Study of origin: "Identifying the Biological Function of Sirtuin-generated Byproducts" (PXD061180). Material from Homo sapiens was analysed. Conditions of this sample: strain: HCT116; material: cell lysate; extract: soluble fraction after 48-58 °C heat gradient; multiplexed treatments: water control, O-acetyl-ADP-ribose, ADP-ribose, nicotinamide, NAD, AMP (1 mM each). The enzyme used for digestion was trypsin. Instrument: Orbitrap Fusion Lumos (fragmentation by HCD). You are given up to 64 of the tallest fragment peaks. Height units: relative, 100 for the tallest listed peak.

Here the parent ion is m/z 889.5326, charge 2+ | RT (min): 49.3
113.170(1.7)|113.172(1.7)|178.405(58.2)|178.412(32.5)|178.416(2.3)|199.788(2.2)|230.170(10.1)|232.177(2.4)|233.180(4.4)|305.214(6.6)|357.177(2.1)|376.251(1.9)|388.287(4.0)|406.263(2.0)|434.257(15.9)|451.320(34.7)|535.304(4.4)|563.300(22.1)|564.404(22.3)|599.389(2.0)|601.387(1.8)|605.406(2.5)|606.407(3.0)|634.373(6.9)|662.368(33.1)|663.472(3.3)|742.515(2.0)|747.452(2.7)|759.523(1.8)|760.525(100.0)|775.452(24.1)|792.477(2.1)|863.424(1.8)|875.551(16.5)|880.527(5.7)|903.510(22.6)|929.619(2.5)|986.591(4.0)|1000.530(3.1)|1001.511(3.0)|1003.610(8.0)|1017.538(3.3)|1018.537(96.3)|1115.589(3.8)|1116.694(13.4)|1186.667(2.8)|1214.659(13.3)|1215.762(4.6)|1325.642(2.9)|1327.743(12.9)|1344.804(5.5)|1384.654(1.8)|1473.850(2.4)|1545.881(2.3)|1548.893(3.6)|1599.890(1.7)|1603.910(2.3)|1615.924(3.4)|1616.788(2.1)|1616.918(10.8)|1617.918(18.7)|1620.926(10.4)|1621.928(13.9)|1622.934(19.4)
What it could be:
#1 (tmtpro)-EEVLQDPVLK(tmtpro), probability 99%
Formula: C68[13C]14H138N14[15N]4O24 | Precursor mass error: +1.3 ppm | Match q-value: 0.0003 | Observed mass: 1777.051 Da | Stretches of unproven order: none
Fragment matches:
ion	m/z
y1+	451.320
y2+	564.404
y3+	663.472
y4+	760.525
y5+	875.551
y6+	1003.610
y7+	1116.694
y8+	1215.762
y9+	1344.804
b1+	434.257
b2+	563.300
b3+	662.368
b4+	775.452
b5+	903.510
b6+	1018.537
b7+	1115.589
b8+	1214.659
b9+	1327.743
y4-H2O+	742.515
y6-NH3+	986.591
b6-H2O+	1000.530
b6-NH3+	1001.511
a1+	406.263
a2+	535.304
a3+	634.373
a4+	747.452
a8+	1186.667
precursor-H2O++	880.527
internal LQD	357.177
intact tag	305.214